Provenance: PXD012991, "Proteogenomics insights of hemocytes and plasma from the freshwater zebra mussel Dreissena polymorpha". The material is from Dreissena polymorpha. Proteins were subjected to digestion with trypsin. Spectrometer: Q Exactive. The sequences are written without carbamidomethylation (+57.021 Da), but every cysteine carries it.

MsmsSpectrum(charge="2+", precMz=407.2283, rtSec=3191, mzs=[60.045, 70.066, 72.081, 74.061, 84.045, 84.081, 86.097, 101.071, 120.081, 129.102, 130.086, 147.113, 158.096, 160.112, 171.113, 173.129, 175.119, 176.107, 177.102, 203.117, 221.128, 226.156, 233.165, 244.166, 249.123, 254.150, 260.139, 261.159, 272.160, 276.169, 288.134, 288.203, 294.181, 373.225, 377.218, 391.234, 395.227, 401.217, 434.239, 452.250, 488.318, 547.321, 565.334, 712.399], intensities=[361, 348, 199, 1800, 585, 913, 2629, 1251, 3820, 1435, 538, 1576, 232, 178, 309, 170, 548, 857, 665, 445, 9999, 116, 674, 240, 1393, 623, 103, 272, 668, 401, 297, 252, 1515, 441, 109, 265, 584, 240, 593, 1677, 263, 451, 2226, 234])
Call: TFLGTFK
Probability: 99%
Other candidates: -
Mods: none | Chemical formula: C40H60N8O10 | Calculated mass: 812.4432 Da | Matched intensity: 82% | Order not shown by the fragments: none
Fragment annotation:
m/z 147.113: y1 +K
m/z 294.181: y2 +F
m/z 395.227: y3 +T
m/z 452.250: y4 +G
m/z 565.334: y5 +L
m/z 712.399: y6 +F
m/z 249.123: b2 +TF
m/z 129.102: y1-H2O
m/z 130.086: y1-NH3
m/z 276.169: y2-H2O
m/z 377.218: y3-H2O
m/z 434.239: y4-H2O
m/z 547.321: y5-H2O
m/z 401.217: b4-H2O
m/z 74.061: a1
m/z 221.128: a2
m/z 171.113: internal LG
m/z 233.165: internal FL-CO
m/z 254.150: internal LGT-H2O
m/z 261.159: internal FL
m/z 272.160: internal LGT
m/z 84.081: imm. K-NH3
m/z 86.097: imm. L/I
m/z 120.081: imm. F